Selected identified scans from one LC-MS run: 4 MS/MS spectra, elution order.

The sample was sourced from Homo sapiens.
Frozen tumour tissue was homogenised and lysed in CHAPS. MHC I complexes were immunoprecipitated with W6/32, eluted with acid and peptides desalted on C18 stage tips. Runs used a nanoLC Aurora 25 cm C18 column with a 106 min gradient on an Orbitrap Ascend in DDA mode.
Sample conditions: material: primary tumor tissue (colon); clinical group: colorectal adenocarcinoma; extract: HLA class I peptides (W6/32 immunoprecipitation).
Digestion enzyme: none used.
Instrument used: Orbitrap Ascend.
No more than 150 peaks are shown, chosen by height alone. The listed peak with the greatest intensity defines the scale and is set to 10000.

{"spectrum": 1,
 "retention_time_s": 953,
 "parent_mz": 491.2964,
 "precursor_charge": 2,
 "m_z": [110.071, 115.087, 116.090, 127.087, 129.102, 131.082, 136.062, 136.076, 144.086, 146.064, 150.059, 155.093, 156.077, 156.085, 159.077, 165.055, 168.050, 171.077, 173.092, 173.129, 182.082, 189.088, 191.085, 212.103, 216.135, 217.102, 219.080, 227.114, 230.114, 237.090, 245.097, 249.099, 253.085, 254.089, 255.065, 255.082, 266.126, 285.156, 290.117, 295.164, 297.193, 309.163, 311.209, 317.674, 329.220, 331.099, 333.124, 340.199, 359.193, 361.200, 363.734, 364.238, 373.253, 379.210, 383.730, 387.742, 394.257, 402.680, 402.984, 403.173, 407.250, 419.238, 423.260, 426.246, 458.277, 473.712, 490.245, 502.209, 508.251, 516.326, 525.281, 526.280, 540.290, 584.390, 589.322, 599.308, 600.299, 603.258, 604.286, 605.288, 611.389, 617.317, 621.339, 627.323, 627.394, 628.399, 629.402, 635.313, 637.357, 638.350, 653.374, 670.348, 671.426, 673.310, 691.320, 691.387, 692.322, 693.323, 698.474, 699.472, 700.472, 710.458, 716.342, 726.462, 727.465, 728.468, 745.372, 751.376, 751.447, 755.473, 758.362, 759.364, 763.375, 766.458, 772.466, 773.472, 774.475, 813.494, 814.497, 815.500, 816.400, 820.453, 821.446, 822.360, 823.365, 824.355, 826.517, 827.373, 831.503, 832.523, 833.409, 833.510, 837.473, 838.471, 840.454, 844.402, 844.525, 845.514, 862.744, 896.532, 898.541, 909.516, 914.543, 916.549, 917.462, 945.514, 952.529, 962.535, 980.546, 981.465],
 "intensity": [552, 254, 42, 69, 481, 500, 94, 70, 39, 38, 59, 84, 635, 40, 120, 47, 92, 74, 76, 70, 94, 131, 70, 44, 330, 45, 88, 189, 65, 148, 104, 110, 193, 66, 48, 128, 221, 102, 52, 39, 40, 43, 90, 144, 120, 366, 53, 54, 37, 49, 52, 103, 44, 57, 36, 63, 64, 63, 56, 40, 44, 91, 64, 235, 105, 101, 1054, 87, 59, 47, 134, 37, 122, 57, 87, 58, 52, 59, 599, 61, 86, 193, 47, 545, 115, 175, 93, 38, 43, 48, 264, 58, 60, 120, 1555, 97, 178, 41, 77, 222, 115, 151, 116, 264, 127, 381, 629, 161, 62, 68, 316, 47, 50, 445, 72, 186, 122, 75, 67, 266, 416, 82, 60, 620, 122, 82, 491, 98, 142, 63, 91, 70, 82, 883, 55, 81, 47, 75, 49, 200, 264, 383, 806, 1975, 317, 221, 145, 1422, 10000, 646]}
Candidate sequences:
1) SKIKNALAH	high, 90%
Marked peaks: 110.071: imm. H; 156.077: y1; 216.135: b2; 227.114: y2; 311.209: b3-H2O; 329.220: b3; 340.199: y3; 383.730: y7++; 508.251: y5-NH3; 525.281: y5; 526.280: y5 iso1; 653.374: y6; 755.473: b7; 766.458: y7; 826.517: b8
Apparently also in the isolation window: AASLRKVSM[+15.9949] (2+, m/z 489.77): 230.114: b3; 253.085: y2; 627.394: b6; 726.462: b7; 813.494: b8

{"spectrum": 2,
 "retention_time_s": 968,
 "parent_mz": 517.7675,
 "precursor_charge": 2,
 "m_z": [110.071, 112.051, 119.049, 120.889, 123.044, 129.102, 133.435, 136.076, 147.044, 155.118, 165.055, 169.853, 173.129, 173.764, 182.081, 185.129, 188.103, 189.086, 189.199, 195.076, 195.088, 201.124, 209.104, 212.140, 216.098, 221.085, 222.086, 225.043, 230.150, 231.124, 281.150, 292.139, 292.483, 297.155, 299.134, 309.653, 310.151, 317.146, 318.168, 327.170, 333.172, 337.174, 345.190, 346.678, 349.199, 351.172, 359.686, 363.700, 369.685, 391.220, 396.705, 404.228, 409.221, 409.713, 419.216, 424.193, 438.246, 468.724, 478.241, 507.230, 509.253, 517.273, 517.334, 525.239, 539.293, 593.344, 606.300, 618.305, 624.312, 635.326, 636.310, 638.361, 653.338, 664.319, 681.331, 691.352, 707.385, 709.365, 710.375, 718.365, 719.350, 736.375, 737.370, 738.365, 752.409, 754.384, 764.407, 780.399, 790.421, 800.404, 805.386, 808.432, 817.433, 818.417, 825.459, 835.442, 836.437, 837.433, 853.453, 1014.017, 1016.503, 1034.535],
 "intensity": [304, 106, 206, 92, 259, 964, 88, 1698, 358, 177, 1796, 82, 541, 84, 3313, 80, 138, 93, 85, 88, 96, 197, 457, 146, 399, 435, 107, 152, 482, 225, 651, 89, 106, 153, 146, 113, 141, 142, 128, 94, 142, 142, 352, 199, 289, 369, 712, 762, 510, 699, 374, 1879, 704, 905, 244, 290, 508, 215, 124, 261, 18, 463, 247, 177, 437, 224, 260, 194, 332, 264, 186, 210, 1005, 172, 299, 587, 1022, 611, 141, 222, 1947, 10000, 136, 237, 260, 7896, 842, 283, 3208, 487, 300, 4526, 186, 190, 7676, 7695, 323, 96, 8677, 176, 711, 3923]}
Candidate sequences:
1) TKHATNTVY	very high, 99%
Marked peaks: 110.071: imm. H; 136.076: imm. Y; 173.129: internal TV-CO; 182.081: y1; 188.103: internal TN-CO; 201.124: internal TV; 209.104: internal HA; 212.140: b2-H2O; 216.098: internal TN; 230.150: b2; 281.150: y2; 292.139: internal HAT-H2O; 299.134: internal TNT-H2O; 310.151: internal HAT; 317.146: internal TNT; 318.168: b6-H2O++; 327.170: b6++; 349.199: b3-H2O; 424.193: internal HATN; 438.246: b4; 509.253: precursor-NH3++; 539.293: b5; 635.326: b6-H2O; 636.310: b6-NH3; 653.338: b6; 736.375: b7-H2O; 754.384: b7; 805.386: y7; 825.459: a8; 835.442: b8-H2O; 853.453: b8

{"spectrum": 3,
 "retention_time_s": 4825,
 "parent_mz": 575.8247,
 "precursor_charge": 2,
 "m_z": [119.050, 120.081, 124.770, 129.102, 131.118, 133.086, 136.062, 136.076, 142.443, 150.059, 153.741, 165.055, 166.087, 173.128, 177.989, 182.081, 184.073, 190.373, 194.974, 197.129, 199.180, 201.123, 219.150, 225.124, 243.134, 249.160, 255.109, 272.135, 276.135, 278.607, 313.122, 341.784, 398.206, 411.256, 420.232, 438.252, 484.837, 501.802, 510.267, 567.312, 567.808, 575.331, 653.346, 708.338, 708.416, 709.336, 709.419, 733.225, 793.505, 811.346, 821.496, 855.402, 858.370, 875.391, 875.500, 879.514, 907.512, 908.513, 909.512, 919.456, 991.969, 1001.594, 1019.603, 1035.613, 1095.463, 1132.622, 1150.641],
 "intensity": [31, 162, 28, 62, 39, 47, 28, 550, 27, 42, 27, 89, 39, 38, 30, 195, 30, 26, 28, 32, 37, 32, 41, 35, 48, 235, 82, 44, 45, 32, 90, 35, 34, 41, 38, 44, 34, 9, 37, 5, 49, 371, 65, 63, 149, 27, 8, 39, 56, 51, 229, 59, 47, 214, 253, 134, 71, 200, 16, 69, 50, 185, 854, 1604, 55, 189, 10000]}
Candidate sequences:
1) DRLLRAIYM	high, 90%
Marked peaks: 136.076: imm. Y; 150.059: y1; 255.109: b2-NH3; 272.135: b2; 313.122: y2; 411.256: b7-NH3++; 567.312: precursor-NH3++; 653.346: y5; 708.416: b6-NH3; 709.419: b6-NH3 iso1; 821.496: b7-NH3; 879.514: y7; 1001.594: b8; 1035.613: y8; 1150.641: precursor

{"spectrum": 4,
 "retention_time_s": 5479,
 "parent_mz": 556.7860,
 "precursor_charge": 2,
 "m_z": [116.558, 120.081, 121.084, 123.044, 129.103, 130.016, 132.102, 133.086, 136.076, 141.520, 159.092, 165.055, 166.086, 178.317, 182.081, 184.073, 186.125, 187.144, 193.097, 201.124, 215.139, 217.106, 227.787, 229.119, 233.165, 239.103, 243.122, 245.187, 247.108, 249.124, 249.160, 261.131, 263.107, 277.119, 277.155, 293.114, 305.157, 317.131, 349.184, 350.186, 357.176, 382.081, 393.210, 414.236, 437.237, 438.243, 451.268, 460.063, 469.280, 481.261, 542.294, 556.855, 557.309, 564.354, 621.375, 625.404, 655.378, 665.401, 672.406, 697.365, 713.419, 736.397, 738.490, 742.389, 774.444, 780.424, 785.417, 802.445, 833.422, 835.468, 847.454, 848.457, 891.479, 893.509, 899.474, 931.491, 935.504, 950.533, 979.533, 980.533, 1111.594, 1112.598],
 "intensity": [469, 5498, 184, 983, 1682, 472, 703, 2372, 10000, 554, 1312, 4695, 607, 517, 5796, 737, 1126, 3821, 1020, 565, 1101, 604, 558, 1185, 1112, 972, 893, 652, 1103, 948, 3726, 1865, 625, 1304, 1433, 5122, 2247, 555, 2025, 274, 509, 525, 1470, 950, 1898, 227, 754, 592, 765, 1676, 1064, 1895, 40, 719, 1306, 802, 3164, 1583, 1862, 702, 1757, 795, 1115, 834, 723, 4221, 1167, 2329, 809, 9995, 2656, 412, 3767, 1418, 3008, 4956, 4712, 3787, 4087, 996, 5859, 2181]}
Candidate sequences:
1) GKLDQLFEY	very high, 99%
Marked peaks: 120.081: imm. F; 121.084: imm. F iso1; 136.076: imm. Y; 182.081: y1; 186.125: b2; 293.114: y2-H2O; 357.176: internal LDQ; 393.210: b7-NH3++; 414.236: b4; 542.294: b5; 655.378: b6; 785.417: b7-NH3; 802.445: b7; 931.491: b8